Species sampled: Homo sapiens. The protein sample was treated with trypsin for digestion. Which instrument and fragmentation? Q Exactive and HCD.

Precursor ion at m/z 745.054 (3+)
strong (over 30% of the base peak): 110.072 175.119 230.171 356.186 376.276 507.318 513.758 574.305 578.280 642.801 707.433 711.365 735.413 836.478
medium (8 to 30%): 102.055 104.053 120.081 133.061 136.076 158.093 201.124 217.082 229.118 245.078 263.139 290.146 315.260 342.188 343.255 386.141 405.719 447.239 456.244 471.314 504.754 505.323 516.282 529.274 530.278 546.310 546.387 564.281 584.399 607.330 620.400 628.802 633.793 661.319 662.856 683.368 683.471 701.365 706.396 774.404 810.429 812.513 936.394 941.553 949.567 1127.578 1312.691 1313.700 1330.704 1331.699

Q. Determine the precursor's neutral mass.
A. Using (m/z − 1.00728) × 3, the mass is 2232.140 Da.

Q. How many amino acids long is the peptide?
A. 16 residues in total.

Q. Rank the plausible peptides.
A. (+229.16)-ASGEHVTDEEIESLMK(+229.16) (confident, 99%)

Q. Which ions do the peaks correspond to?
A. 102.06: imm. E | 104.05: imm. M | 110.07: imm. H | 201.12: int(VT) | 217.08: int(TD) | 230.17: cleaved tag | 245.08: int(DE) | 356.19: b5^2 | 376.28: y1 | 405.72: b6^2 | 447.24: b7-H2O^2 | 456.24: b7^2 | 504.75: b8-H2O^2 | 507.32: y2 | 513.76: b8^2 | 546.31: a4 | 574.31: b4 | 578.28: b9^2 | 620.40: y3 | 633.79: b10-H2O^2 | 642.80: b10^2 | 683.37: a5 | 707.43: y4 | 711.37: b5 | 810.43: b6 | 836.48: y5 | 949.57: y6

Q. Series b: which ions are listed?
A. b4, b5, b6, b7, b8, b9 and b10.